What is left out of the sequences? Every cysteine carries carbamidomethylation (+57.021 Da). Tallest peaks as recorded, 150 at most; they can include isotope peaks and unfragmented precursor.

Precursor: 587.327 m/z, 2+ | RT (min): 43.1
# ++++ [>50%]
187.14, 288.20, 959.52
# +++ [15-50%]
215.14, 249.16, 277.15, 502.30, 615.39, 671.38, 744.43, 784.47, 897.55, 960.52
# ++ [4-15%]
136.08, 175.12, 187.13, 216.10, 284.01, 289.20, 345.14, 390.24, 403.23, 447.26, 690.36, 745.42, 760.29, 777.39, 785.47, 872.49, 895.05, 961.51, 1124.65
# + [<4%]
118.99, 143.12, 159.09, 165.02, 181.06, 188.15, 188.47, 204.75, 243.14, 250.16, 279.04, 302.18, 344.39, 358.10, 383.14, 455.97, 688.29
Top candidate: TLSQELVN(+0.98)LR (prob. 0.99)
Molecular formula: C50H88N14O18; Share of listed intensity explained: 64%; Source protein: Microtubule-associated tumor suppressor 1 (MTUS1, Q9ULD2); Position in protein: 956-965; Species: Homo sapiens
Fragment matches:
959.52	y8
187.14	a2
288.20	y2
960.52	y8 iso1
215.14	b2
744.43	y6
615.39	y5
502.30	y4
175.12	y1
216.10	internal SQ
872.49	y7
403.23	y3
289.20	y2 iso1
345.14	internal SQE
188.15	a2 iso1
302.18	b3
243.14	internal EL

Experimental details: The sample under study is from Homo sapiens. Protein cleavage by trypsin. Peptides were fragmented with HCD.